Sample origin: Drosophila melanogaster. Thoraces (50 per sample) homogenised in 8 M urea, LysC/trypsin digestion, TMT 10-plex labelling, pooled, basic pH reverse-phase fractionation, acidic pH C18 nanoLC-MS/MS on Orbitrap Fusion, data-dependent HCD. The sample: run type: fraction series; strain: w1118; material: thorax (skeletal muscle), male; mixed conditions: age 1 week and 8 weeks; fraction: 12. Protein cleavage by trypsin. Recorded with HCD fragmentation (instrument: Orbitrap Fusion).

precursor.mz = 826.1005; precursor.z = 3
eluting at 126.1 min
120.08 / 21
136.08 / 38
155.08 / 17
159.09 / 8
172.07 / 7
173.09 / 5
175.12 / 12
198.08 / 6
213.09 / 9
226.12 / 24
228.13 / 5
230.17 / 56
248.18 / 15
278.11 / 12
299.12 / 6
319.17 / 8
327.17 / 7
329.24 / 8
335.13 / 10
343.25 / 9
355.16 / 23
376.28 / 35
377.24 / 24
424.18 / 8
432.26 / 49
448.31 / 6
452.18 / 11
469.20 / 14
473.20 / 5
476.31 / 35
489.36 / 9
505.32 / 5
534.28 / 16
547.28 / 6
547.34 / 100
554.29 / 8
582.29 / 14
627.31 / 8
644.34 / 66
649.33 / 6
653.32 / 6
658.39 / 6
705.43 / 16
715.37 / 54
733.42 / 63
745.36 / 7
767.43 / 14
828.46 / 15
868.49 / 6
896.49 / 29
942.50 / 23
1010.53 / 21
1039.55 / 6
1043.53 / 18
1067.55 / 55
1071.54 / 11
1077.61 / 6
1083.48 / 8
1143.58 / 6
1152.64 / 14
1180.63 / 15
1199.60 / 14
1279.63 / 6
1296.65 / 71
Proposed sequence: (tmt)-FVAWYNGLPGAENLAPDLSGR
Conf.: firm, 99%
Formula: C111[13C]4H171N28[15N]O32 | Precursor mass error: +1.9 ppm | Cleavages seen: 18 of 20 | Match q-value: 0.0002 | Organism: Drosophila melanogaster | Precursor neutral mass: 2475.280 Da
Peaks accounted for: 120.08 (imm F); 136.08 (imm Y); 155.08 (internal PG); 159.09 (imm W); 172.07 (internal NG); 175.12 (y1); 213.09 (internal PD); 226.12 (internal PGA); 228.13 (internal NL); 230.17 (tag ion); 278.11 (internal YN); 319.17 (y3); 335.13 (internal YNG); 355.16 (internal PGAE); 377.24 (b1); 432.26 (y4); 448.31 (a2); 469.20 (internal PGAEN); 476.31 (b2); 547.28 (y5); 547.34 (b3); 582.29 (internal PGAENL); 627.31 (y6-NH3); 644.34 (y6); 705.43 (a4); 715.37 (y7); 733.42 (b4); 828.46 (y8); 868.49 (a5); 896.49 (b5); 942.50 (y9); 1010.53 (b6); 1039.55 (a7); 1067.55 (b7); 1071.54 (y10); 1152.64 (a8); 1180.63 (b8); 1199.60 (y12); 1279.63 (y13-NH3); 1296.65 (y13)